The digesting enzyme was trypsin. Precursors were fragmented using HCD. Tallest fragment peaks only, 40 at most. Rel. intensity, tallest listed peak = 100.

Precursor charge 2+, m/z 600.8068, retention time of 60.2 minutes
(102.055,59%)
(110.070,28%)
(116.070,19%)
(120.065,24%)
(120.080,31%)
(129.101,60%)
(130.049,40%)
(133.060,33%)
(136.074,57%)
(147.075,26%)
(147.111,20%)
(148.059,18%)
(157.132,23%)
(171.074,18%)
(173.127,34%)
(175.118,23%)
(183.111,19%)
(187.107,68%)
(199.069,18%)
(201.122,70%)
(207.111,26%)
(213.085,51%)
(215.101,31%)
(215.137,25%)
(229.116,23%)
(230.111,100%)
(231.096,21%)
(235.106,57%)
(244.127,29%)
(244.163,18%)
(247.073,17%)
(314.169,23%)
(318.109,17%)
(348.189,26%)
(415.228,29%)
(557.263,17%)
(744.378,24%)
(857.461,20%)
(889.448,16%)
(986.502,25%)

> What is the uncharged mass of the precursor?
1199.599 Da [(m/z − 1.00728) × 2].

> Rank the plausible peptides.
DVELTEVGPNK
Est. probability: 0.99
Other contenders: -

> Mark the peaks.
immonium E = 102.055; y1-H2O = 129.101; y1 = 147.111; a2 = 187.107; b2 = 215.101; y2-NH3 = 244.127; y4 = 415.228; y7 = 744.378; y8 = 857.461; y9 = 986.502

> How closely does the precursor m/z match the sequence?
The m/z should be 600.8090 in theory, so the error is -3.6 ppm.

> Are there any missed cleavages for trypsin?
No.

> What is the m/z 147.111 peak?
The identity of the m/z 147.111 peak is y1: the last residue (K), charge 1+.

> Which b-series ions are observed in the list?
b2.